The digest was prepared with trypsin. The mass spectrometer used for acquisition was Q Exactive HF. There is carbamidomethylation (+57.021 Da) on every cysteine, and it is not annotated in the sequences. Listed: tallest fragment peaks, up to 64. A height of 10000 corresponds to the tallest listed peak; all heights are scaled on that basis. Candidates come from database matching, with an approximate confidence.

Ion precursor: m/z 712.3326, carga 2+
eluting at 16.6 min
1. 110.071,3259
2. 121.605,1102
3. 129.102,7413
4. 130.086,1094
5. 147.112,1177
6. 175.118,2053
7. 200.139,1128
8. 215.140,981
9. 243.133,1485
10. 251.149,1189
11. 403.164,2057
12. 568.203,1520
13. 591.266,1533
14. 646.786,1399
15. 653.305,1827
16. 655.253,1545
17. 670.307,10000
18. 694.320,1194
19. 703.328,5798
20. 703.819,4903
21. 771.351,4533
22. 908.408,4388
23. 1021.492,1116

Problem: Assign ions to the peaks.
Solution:
175.118 → y(1) +R
670.307 → y(5)
771.351 → y(6) +T
908.408 → y(7) +H
1021.492 → y(8) +L
591.266 → y(9)++ +C
243.133 → b(2) +IE
403.164 → b(3) +C
653.305 → b(5) +LH
646.786 → y(10)-H2O++
215.140 → a(2)
703.328 → p-H2O++
703.819 → p-NH3++
251.149 → int LH
110.071 → imm. H

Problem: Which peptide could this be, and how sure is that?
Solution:
  IECLHTPCHTR (confidence 0.99)

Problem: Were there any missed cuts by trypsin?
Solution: Zero missed sites.